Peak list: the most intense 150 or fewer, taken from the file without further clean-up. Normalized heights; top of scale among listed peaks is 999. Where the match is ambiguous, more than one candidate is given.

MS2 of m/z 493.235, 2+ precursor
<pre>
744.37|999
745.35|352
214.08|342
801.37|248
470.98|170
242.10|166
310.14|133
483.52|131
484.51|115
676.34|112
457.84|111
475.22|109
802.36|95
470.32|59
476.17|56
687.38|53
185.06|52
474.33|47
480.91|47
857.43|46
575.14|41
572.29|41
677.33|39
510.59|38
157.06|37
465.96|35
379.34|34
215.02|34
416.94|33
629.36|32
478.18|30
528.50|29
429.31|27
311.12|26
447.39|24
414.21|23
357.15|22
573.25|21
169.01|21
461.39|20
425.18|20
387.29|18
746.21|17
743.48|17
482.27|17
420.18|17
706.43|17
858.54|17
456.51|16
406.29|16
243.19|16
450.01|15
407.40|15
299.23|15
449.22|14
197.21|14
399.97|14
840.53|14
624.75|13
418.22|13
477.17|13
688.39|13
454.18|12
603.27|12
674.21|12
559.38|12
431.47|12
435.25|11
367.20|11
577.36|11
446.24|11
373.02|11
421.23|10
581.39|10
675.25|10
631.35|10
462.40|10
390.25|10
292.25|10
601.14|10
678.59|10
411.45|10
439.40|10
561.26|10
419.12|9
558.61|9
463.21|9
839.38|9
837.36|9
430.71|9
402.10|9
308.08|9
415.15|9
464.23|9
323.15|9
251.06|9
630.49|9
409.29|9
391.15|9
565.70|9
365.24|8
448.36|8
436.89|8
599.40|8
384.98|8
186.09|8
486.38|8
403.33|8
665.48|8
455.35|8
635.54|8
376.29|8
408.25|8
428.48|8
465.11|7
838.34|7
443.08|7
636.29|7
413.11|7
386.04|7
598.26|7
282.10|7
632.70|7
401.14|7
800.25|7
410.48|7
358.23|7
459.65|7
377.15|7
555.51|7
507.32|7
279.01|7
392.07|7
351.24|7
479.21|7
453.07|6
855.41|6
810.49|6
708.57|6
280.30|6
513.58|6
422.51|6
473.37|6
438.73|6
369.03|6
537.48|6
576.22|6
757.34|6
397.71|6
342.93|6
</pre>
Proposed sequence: (cam)-ALGDFDYK
How sure: fairly high
Modified residues: carbamidomethylation on the N-terminus
Share of listed intensity explained: 47%
Cleavages seen: 6 of 7
Source protein: Protein phosphatase 1A (Ppm1a, P49443)
Taxon: Mus musculus
Explained peaks:
y2: 310.14
y3: 425.18
y4: 572.29
y5: 687.38
y6: 744.37
y7: 857.43
y7++: 429.31
b2: 242.10
b4: 414.21
b6: 676.34
a2: 214.08
b4 M+1: 415.15
b6 M+1: 677.33
y5 M+1: 688.39
y6 M+1: 745.35
y7 M+1: 858.54

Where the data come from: Sample origin: Mus musculus. The study identifies proteins that associate with PDZD8 in mouse neuroblastoma Neuro2A cells. FLAG-PDZD8 complexes were immunopurified from cells stably expressing FLAG-PDZD8 or a control vector, and peptides found in the control were subtracted to define PDZD8 interactors. Protein cleavage by trypsin. The experiment used LTQ Orbitrap as its mass spectrometer. Expect fragment mass errors of up to 0.5 m/z.